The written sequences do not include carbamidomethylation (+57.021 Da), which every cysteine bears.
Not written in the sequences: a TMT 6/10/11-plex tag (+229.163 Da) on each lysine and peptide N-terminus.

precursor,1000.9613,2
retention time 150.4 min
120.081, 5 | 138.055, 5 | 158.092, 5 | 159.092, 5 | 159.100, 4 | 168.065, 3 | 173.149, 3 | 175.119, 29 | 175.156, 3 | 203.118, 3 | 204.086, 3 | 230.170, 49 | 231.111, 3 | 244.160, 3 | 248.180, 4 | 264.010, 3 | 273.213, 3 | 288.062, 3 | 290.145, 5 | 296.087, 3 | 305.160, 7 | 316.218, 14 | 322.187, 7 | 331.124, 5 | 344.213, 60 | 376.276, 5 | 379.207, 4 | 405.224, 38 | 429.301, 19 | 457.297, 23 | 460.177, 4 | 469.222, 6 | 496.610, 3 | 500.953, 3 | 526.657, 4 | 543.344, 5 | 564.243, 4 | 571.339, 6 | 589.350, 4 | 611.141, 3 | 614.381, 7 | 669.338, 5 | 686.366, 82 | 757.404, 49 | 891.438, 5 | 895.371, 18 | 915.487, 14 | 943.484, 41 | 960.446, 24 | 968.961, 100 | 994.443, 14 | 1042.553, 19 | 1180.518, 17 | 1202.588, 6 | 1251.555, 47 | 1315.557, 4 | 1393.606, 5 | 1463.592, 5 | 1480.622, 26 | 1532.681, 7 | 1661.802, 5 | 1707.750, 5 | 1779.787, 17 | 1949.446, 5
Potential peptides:
1. NINDAWVCTNDM[Oxidation]FR: 99%
Modified residues: oxidation on M12
Chemical formula: C82[13C]4H130N23[15N]O27S2
Calculated monoisotopic mass: 1999.9083 Da
Bond coverage: 11 of 13
From protein: Nuclear transport factor 2 (NUTF2, P61970)
Location: 107-120
Observed mass: 1999.908 Da
Fragment matches: 175.12 (y1); 322.19 (y2); 469.22 (y3); 1315.56 (y10); 344.21 (b1); 457.30 (b2); 571.34 (b3); 686.37 (b4); 757.40 (b5); 943.48 (b6); 1042.55 (b7); 1202.59 (b8); 158.09 (y1-NH3); 305.16 (y2-NH3); 405.22 (y3-CH4SO); 895.37 (y7-CH4SO); 994.44 (y8-CH4SO); 1180.52 (y9-CH4SO); 1251.56 (y10-CH4SO); 1480.62 (y12-CH4SO); 669.34 (b4-NH3); 316.22 (a1); 429.30 (a2); 543.34 (a3); 915.49 (a6); 968.96 (prec-CH4SO++); 331.12 (internal-TND); 120.08 (imm F); 159.09 (imm W); 230.17 (whole tag)

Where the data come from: Species sampled: Homo sapiens. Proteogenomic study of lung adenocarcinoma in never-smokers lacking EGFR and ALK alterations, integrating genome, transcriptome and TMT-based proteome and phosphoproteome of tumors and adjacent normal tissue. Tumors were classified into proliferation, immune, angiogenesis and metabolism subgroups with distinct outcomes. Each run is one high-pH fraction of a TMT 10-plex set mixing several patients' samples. Recorded for this sample: material: lung tissue; clinical group: never-smoker lung adenocarcinoma without EGFR or ALK alteration; extract: tryptic peptides, high-pH reversed-phase fraction, global proteome; fraction: 14. Proteolysis: trypsin. Run on Q Exactive, fragmented with HCD.